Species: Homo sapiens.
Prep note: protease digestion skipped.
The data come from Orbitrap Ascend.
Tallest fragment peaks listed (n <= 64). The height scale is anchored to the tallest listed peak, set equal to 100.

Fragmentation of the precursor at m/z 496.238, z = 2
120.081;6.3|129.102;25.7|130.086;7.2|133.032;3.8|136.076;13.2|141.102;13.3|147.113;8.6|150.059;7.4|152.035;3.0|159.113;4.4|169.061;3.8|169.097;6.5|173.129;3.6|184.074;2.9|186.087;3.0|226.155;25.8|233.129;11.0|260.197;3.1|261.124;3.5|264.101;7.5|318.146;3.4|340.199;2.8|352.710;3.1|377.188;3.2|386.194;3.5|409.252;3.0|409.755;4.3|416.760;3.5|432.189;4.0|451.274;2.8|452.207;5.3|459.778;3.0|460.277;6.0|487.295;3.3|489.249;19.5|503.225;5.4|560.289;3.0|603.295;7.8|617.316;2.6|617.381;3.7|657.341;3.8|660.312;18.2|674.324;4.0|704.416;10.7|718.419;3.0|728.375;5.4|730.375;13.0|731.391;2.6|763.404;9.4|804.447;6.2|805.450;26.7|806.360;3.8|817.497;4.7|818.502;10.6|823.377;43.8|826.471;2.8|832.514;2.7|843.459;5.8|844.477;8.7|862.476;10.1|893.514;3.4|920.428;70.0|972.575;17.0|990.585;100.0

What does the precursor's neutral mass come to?
It is 990.461 Da, since (m/z − 1.00728) × 2 gives that value.

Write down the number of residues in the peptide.
Number of residues: 9.

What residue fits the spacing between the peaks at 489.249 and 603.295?
The spacing of 114.046 matches asparagine (N), whose residue mass is 114.043.

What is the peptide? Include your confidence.
APYGNPKNM - 99%

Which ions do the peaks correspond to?
y1 (150.059) | y2 (264.101) | y4 (489.249) | y5 (603.295) | y6 (660.312) | y7 (823.377) | y8 (920.428) | b2 (169.097) | b5 (503.225) | b7 (728.375) | y8-NH3²⁺ (452.207) | a2 (141.102) | internal-PYG (318.146) | internal-NPK (340.199) | internal-PYGN (432.189) | Imm-Y (136.076)

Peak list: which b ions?
b2, b5 and b7.